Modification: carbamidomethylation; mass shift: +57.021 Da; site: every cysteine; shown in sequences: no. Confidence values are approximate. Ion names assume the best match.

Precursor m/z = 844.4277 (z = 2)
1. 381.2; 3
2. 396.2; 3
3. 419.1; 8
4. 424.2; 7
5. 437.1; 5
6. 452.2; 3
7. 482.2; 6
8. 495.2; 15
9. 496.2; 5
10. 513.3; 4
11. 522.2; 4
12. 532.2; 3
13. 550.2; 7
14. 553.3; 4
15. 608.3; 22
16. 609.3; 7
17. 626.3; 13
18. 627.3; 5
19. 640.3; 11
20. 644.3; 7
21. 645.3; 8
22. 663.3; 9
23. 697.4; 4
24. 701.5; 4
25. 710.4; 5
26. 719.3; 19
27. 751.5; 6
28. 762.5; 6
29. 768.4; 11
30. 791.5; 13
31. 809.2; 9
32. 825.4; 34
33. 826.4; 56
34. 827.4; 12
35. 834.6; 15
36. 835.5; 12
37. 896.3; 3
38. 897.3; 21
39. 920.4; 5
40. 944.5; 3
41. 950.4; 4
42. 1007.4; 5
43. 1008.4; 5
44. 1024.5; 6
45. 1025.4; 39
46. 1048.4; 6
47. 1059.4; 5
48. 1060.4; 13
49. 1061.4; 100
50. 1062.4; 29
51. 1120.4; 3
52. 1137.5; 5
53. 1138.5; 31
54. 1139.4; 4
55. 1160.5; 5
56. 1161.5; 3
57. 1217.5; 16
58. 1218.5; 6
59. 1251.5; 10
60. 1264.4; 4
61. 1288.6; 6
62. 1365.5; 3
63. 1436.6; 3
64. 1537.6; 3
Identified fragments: y4 424.2, y5 +E 553.3, y6 +S 640.3, y7 +Q 768.4, y8 +E 897.3, y9 +Q 1025.4, y9(2+) 513.3, y10 +L 1138.5, y11 +L 1251.5, y11(2+) 626.3, y12(2+) +W 719.3, b3 +YSW 437.1, b4 +L 550.2, b5 +L 663.3, b6 +Q 791.5, b7 +E 920.4, b8 +Q 1048.4, b10 +SE 1264.4, b11 +T 1365.5, b12 +A 1436.6, b13 +T 1537.6, y9-H2O 1007.4, y9-NH3 1008.4, y10-H2O 1120.4, b3-H2O 419.1, b4-H2O 532.2, b5-H2O 645.3, a4 522.2, y10 13C 1139.4
Top hit: YSWLLQEQSETATK[Label:2H(4)]
Reliability: 0.99
Calculated monoisotopic mass: 1686.8403 Da
Precursor error: +0.3 ppm
Bond coverage: 12 of 13
Source protein: Interferon-induced GTP-binding protein Mx2 (MX2, P20592)
Protein's organism: Homo sapiens
Residues the ladder does not order: Y1-S2

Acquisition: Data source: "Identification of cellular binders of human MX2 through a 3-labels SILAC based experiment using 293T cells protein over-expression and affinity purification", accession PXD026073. Species: Homo sapiens. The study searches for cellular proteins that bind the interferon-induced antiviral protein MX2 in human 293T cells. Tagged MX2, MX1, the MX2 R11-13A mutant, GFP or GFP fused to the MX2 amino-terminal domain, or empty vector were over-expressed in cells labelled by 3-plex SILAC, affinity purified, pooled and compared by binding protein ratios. Sample details: strain: 293T; material: cell lysate; extract: streptavidin affinity purification. Digestion protease: trypsin. Tandem mass spectra were obtained on LTQ Orbitrap Velos. Fragment tolerance: 0.5 m/z.